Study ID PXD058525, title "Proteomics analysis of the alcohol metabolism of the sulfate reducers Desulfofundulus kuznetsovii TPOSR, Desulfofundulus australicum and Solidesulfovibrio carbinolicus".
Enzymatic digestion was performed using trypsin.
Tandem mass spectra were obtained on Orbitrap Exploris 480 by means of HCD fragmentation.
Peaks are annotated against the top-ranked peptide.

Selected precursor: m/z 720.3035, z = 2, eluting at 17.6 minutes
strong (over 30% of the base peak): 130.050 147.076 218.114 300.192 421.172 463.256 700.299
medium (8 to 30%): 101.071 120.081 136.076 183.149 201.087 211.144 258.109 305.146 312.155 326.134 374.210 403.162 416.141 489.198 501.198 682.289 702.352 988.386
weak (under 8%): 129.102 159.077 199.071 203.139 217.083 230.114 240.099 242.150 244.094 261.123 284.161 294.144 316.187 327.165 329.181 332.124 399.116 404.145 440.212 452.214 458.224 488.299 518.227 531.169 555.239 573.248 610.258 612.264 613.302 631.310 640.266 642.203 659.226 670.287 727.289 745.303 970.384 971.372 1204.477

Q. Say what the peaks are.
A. 147.08 (y1) | 421.17 (internal DFSA) | 218.11 (y2) | 130.05 (y1-NH3) | 988.39 (b9) | 120.08 (Imm-F) | 312.16 (b3-H2O) | 305.15 (y3) | 416.14 (internal QDGD) | 101.07 (Imm-Q) | 201.09 (y2-NH3) | 458.22 (b4) | 440.21 (b4-H2O) | 573.25 (b5) | 555.24 (b5-H2O) | 745.30 (b7) | 1204.48 (b11-H2O) | 199.07 (b2-H2O) | 970.38 (b9-H2O) | 329.18 (internal SIQ) | 452.21 (y4) | 217.08 (b2) | 727.29 (b7-H2O) | 612.26 (b6-H2O)

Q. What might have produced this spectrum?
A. ESIQDGDQDFSAQ (firm)

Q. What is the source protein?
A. Branched-chain amino acid transport system substrate-binding protein (SAMN02745218_00232, A0A1M4T5R2, Desulfofundulus australicus), residues 214 to 226; the same sequence is also encoded elsewhere (other genes: 2).

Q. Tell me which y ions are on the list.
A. y1, y2, y3 and y4.

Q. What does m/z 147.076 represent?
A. m/z: 147.076 | Ion: y1 | Description: the last residue (Q), charge 1+

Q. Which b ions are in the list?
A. b2, b4, b5, b7 and b9.